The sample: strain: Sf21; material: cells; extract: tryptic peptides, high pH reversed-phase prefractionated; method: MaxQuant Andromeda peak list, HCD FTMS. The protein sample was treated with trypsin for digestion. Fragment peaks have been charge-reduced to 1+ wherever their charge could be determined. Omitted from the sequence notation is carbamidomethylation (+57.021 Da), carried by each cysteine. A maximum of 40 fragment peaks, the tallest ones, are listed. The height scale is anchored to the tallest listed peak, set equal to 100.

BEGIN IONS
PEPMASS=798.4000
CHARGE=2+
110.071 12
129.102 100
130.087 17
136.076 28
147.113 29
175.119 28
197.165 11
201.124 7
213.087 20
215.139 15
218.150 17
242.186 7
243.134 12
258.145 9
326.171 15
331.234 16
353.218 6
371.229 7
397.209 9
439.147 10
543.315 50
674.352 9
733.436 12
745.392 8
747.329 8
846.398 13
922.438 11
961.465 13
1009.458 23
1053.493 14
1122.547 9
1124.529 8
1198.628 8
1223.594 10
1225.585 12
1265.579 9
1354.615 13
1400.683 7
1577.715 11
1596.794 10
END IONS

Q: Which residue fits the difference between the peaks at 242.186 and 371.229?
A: The spacing of 129.043 matches glutamate (E), whose residue mass is 129.043.

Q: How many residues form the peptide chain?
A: 14 residues.

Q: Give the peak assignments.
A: 129.102 = y1-H2O, 130.087 = y1-NH3, 136.076 = Imm-Y, 147.113 = y1, 201.124 = y2-NH3, 213.087 = int. PD, 215.139 = int. IE-CO, 218.150 = y2, 242.186 = b2, 243.134 = int. IE, 326.171 = int. PDL, 331.234 = y3, 353.218 = b3-H2O, 371.229 = b3, 397.209 = int. PDLA, 543.315 = y5, 674.352 = y6, 745.392 = y7, 961.465 = y9, 1053.493 = b9, 1124.529 = y10, 1225.585 = y11, 1265.579 = b11, 1354.615 = y12

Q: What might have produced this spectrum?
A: KIETYSEAMPDLAK, probability 99%

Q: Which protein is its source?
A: Midasin (LOC118265815, A0A9R0DP61, Spodoptera frugiperda), residues 3255 to 3268 (shared; other genes: 1).

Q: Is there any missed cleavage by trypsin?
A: The count is 1, after K1.